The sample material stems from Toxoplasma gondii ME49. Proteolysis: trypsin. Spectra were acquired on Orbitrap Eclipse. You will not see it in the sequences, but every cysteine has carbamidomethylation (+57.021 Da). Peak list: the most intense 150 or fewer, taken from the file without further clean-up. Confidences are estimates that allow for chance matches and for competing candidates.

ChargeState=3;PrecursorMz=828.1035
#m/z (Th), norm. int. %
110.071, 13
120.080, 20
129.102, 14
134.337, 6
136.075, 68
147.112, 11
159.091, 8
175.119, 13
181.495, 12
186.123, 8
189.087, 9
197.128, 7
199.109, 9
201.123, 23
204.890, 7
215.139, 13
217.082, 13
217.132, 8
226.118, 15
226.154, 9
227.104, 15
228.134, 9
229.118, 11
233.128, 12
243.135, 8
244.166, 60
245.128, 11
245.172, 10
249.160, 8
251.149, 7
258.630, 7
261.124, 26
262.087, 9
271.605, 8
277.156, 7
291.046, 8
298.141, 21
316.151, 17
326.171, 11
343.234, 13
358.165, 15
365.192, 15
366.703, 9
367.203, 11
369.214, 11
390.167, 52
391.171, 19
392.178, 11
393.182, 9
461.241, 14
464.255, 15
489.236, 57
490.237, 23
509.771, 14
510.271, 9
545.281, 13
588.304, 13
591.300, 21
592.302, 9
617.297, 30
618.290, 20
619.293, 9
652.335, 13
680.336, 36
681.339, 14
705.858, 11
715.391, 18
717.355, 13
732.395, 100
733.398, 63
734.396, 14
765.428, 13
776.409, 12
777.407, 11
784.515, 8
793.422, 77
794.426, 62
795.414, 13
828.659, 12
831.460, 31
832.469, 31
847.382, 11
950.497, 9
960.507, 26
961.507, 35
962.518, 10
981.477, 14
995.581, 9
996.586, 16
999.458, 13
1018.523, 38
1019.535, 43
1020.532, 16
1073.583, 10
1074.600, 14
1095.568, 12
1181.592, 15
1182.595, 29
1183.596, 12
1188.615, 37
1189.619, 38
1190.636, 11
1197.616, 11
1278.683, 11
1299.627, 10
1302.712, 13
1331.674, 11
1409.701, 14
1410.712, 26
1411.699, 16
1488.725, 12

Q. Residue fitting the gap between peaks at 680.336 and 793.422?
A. The gap equals 113.086 and corresponds to leucine or isoleucine (L/I), which has a residue mass of 113.084.

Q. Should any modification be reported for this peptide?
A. None.

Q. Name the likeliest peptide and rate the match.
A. DTVINHIPQYLDIEVPYEVPK [0.99]

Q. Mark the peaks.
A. 110.071: imm. H; 129.102: y1-H2O; 136.075: imm. Y; 147.112: y1; 189.087: a2; 197.128: int VP; 201.123: int TV; 215.139: int IE-CO; 217.082: b2; 226.118: int PQ; 226.154: y2-H2O; 228.134: int IN; 229.118: int LD; 233.128: int PY-CO; 243.135: int IE; 244.166: y2; 249.160: int YL-CO; 251.149: int HI; 261.124: int PY; 277.156: int YL; 298.141: b3-H2O; 316.151: b3; 326.171: int EVP; 343.234: y3; 365.192: int INH; 366.703: y6++; 390.167: int PYE; 391.171: int PYE 13C; 489.236: int EVPY; 490.237: int EVPY 13C; 509.771: b9++; 510.271: b9++ 13C; 591.300: b10++; 617.297: int PQYLD; 680.336: b6; 681.339: b6 13C; 732.395: y6; 733.398: y6 13C; 734.396: y6 13C2; 765.428: a7; 793.422: b7; 794.426: b7 13C; 831.460: y7; 832.469: y7 13C; 960.507: y8; 961.507: y16-H2O++; 1018.523: b9; 1019.535: b9 13C; 1020.532: b9 13C2; 1073.583: y9; 1181.592: b10; 1188.615: y10; 1189.619: y10 13C; 1409.701: b12

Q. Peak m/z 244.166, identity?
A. m/z 244.166 is assigned as y2, that is, the last 2 residues (PK), charge 1+.

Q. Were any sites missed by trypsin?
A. Zero.

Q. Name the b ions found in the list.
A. b2, b3, b6, b7, b9, b10 and b12.

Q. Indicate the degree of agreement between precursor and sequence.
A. Using the theoretical m/z of 828.1003, one obtains an error of +3.8 ppm.